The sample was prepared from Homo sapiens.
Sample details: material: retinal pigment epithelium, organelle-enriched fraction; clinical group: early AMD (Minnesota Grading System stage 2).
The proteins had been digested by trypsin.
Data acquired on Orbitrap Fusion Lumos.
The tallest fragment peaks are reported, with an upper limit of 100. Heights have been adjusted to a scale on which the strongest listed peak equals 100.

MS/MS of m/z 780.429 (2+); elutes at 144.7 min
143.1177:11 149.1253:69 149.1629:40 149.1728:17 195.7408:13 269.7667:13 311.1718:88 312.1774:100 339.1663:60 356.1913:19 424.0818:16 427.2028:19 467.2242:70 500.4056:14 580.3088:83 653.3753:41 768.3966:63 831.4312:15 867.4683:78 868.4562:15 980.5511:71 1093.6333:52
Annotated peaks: a4 = 311.1718, y2 = 312.1774, b4 = 339.1663, int GGIQ = 356.1913, y3 = 427.2028, b5 = 467.2242, b6 = 580.3088, y5 = 653.3753, y6 = 768.3966, y7 = 867.4683, y8 = 980.5511, y9 = 1093.6333
Leading candidate: (-17.03)-QGGIQLLVDLLDHR [firm]
Mods: cyclisation to pyroglutamate on the N-terminus
Monoisotopic mass: 1558.8467 Da
Explained intensity: 77%
Backbone bonds with an ion: 8 of 13
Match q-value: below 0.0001
Taxon: Homo sapiens
Precursor neutral mass: 1558.843 Da
Stretches of unproven order: Q1-I4, H13-R14